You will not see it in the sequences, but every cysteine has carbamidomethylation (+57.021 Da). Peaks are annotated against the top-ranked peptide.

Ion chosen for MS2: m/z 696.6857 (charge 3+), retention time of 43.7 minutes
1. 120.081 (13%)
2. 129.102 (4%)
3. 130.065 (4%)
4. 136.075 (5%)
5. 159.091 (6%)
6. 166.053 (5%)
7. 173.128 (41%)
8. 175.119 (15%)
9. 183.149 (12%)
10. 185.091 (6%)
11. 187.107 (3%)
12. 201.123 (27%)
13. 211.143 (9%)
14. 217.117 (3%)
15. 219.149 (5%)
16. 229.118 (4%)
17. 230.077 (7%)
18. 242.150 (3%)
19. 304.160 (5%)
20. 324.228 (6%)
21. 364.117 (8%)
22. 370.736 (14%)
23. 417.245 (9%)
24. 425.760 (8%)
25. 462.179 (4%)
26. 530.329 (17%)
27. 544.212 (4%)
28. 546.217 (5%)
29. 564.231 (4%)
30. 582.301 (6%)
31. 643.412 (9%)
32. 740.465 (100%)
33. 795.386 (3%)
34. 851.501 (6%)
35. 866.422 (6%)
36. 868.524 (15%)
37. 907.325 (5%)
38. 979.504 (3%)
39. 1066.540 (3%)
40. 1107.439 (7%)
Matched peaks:
y1 +R	175.119
y2 +E	304.160
y3 +I	417.245
y4 +L	530.329
y5 +L	643.412
y6 +P	740.465
y6^2	370.736
y7 +Q	868.524
b2 +SI	201.123
b5 +SEM[Oxidation]	564.231
b9	1107.439
y7-NH3	851.501
y7-H2O^2	425.760
b5-H2O	546.217
a2	173.128
internal PL-CO	183.149
internal PL	211.143
internal DL	229.118
internal ND	230.077
internal LQ	242.150
internal PLL	324.228
internal SEM[Oxidation]	364.117
internal M[Oxidation]WQ	462.179
internal WQND	544.212
imm W	159.091
Possible identities:
1. SISEM[Oxidation]WQNDLQPLLIER - very strong, 99%
Mods: oxidation on M5 | Calculated monoisotopic mass: 2087.0357 Da | Matched intensity: 82% | Backbone bonds with an ion: 10 of 16 | Residues the ladder does not order: S1-I2, S3-M5, W6-D9

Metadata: Source organism: Homo sapiens. Sample conditions: material: urine; clinical group: healthy; extract: protein fraction (ultrafiltration retentate, digested); fraction: fraction 3-5; method: LC-MS/MS, Q Exactive. Peptides were fragmented with HCD.